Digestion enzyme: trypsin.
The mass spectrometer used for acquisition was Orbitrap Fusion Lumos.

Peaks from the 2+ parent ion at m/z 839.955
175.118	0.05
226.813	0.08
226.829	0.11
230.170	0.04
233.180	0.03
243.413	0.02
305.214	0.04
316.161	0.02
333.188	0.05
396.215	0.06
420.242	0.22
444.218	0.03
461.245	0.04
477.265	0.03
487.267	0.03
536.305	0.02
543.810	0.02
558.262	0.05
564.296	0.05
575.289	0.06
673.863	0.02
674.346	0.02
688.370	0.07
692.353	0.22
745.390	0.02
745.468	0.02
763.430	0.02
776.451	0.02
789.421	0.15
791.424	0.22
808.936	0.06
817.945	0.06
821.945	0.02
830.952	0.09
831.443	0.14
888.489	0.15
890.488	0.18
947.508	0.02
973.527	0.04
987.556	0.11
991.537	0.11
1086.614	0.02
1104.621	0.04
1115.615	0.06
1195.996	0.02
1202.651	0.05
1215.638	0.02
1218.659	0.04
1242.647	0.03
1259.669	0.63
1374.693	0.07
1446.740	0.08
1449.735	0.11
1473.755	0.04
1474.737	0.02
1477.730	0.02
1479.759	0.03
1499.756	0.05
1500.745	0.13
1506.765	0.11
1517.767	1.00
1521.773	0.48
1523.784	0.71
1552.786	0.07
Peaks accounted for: 175.118 = y1 +R; 333.188 = y3 +GT; 461.245 = y4 +Q; 575.289 = y5 +N; 688.370 = y6 +L; 789.421 = y7 +T; 888.489 = y8 +V; 987.556 = y9 +V; 1115.615 = y10 +Q; 1202.651 = y11 +S; 1259.669 = y12 +G; 420.242 = b1 +[TMTpro]-D; 477.265 = b2 +G; 564.296 = b3 +S; 692.353 = b4 +Q; 791.424 = b5 +V; 890.488 = b6 +V; 991.537 = b7 +T; 1104.621 = b8 +L; 1218.659 = b9 +N; 316.161 = y3-NH3; 444.218 = y4-NH3; 558.262 = y5-NH3; 1242.647 = y12-NH3; 674.346 = b4-H2O; 973.527 = b7-H2O; 1086.614 = b8-H2O; 536.305 = a3; 763.430 = a5; 830.952 = precursor-H2O++; 831.443 = precursor-NH3++; 305.214 = intact tag
Best hit: [TMTpro]-DGSQVVTLNQGTR
Est. probability: 0.99
Intensity explained: 46%; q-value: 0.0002; Neutral mass: 1677.895 Da; Residues the ladder does not order: G11-T12